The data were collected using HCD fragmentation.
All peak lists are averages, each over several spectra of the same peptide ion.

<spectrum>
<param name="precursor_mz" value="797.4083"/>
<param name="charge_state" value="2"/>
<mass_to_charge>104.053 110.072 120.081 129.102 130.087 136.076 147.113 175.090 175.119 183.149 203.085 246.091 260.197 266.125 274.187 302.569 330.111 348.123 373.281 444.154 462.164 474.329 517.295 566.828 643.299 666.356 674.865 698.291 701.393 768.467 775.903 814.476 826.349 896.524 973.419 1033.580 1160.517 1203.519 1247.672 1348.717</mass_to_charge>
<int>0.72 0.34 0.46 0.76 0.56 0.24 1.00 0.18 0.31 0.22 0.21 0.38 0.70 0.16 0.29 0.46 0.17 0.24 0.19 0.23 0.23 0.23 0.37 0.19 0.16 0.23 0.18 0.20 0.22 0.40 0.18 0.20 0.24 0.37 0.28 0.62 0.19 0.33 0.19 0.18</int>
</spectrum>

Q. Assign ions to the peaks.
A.
147.113  y1
260.197  y2
373.281  y3
474.329  y4
768.467  y6
896.524  y7
1033.580  y8
517.295  y8++
566.828  y9++
1247.672  y10
1348.717  y11
674.865  y11++
246.091  b2
462.164  b4
698.291  b6
826.349  b7
973.419  b8
129.102  y1-H2O
130.087  y1-NH3
666.356  y11-NH3++
444.154  b4-H2O
1203.519  b10-H2O
266.125  int. HQ
104.053  imm(M)
110.072  imm(H)
120.081  imm(F)

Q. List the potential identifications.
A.
1. AM(+43.01)TDVHQFFTLLK | 99%

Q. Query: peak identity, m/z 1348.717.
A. Peak m/z 1348.717 -> y11: the last 11 residues (TDVHQFFTLLK), charge 1+.

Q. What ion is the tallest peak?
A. Assignment for m/z 147.113: y1, i.e. the last residue (K), charge 1+.

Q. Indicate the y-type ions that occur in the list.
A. y1, y2, y3, y4, y6, y7, y8, y9, y10 and y11.

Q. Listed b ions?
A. b2, b4, b6, b7 and b8.